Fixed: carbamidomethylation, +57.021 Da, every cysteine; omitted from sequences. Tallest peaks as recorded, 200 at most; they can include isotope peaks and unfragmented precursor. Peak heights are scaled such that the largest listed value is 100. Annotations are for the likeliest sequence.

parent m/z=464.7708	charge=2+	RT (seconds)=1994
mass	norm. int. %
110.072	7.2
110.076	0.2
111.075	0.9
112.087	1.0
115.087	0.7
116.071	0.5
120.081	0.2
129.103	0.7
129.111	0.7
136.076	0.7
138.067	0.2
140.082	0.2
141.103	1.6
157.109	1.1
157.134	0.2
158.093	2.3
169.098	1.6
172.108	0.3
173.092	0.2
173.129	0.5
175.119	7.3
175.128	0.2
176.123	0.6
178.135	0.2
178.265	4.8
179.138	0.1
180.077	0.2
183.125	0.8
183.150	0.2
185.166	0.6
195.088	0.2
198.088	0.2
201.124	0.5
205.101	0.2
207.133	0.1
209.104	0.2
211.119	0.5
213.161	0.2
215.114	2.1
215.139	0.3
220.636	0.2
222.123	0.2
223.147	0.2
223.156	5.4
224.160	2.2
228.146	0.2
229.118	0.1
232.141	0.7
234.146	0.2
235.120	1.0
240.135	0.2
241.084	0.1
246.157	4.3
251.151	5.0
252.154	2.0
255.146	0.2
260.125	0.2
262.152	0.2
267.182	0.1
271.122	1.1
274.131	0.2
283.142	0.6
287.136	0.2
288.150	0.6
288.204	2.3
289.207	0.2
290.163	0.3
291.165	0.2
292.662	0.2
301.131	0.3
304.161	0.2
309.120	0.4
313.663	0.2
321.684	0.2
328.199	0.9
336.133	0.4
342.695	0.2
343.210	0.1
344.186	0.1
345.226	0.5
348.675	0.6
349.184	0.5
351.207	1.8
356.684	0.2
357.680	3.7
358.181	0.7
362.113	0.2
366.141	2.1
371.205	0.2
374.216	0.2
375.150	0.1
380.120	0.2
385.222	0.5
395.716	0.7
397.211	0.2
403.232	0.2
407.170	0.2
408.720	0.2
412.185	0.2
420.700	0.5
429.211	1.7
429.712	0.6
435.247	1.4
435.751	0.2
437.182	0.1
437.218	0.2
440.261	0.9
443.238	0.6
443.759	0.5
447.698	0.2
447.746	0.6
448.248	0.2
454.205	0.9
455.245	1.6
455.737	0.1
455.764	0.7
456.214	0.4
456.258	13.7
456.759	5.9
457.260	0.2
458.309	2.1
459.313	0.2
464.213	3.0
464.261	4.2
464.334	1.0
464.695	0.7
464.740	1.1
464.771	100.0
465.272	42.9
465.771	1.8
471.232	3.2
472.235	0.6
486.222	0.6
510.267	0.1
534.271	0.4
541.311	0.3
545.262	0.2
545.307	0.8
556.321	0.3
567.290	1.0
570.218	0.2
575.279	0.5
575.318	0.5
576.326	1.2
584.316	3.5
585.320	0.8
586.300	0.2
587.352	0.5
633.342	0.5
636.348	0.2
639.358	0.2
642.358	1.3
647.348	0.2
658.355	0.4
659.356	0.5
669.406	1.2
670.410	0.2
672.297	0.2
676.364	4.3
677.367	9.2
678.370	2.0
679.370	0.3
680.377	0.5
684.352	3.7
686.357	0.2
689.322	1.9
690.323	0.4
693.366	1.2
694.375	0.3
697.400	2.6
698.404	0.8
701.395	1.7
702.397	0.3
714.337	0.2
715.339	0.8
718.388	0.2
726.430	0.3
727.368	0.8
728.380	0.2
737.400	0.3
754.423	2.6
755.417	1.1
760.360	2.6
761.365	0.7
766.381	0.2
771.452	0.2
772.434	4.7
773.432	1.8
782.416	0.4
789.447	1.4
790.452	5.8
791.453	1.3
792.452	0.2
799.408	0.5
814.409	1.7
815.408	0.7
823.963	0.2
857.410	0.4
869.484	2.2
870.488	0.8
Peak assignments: y1 175.119, y2 232.141, y3 345.226, y4 458.309, y5 587.352, y6 701.395, y7 772.434, b2 228.146, b4 471.232, b5 584.316, b5^2 292.662, b6 697.400, b7 754.423, y1-H2O 157.109, y1-NH3 158.093, y2-NH3 215.114, y3-NH3 328.199, b2-NH3 211.119, b4-NH3 454.205, b5-NH3 567.290, b6-NH3 680.377, b7-NH3 737.400, a4 443.238, a5 556.321, a6 669.406, a7 726.430, precursor-H2O^2 455.764, precursor-NH3^2 456.258, precursor^2 464.771, immonium R-NH3 112.087, y1 isotope 176.123, precursor-NH3^2 isotope 456.759, precursor-NH3^2 2nd isotope 457.260, y4 isotope 459.313, precursor^2 isotope 465.272, precursor^2 2nd isotope 465.771, b4 isotope 472.235, b5 isotope 585.320, a6 isotope 670.410, b6 isotope 698.404, y6 isotope 702.397, y7 isotope 773.432
Best candidate: RANEIIGR
P(correct): 0.99
Mods: none | Formula: C38H69N15O12 | Precursor error: +2.2 ppm | Source protein: Transcriptional regulator protein, LacI family (RHE_CH02981, Q2K5Y8) | Location: 234-241 | Organism: Rhizobium etli | Observed mass: 927.527 Da | Stretches of unproven order: none
Probable co-eluting peptide: HLTGTIER (2+, m/z 463.76): b2 251.151, y2 304.161, b5 510.267, y5 575.318, y6 676.364, y7 789.447

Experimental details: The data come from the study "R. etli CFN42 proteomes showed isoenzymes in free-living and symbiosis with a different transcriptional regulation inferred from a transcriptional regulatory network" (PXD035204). Species sampled: Rhizobium etli CFN 42. The sample: strain: CFN42; material: free-living cells; setting: free-living culture; time: 6 h growth; medium: minimal medium with ammonium chloride and succinate. Protein cleavage by trypsin. Mass spectrometer LTQ, fragmentation HCD.